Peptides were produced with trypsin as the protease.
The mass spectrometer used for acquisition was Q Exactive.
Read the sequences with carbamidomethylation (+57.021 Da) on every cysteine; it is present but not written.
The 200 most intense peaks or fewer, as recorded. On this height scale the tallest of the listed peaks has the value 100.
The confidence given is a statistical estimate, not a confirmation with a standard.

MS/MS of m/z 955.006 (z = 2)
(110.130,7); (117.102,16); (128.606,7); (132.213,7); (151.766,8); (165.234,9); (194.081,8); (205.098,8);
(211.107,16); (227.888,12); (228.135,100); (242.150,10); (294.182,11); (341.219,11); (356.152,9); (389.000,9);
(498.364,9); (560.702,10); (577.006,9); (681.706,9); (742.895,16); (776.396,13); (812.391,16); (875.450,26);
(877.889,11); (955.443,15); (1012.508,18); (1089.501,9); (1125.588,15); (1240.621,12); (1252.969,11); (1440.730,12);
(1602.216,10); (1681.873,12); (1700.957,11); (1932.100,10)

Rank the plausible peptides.
VQIQTVDIHHLAEMFK - 0.99

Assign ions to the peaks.
211.107  b2-NH3
228.135  b2
242.150  internal QI
294.182  y2
341.219  b3
742.895  b13^2+
776.396  y13-NH3^2+
875.450  y7
1012.508  y8
1125.588  y9
1240.621  y10
1440.730  y12
1681.873  y14

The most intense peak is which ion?
Identity of m/z 228.135: b2 - the first 2 residues (VQ), charge 1+.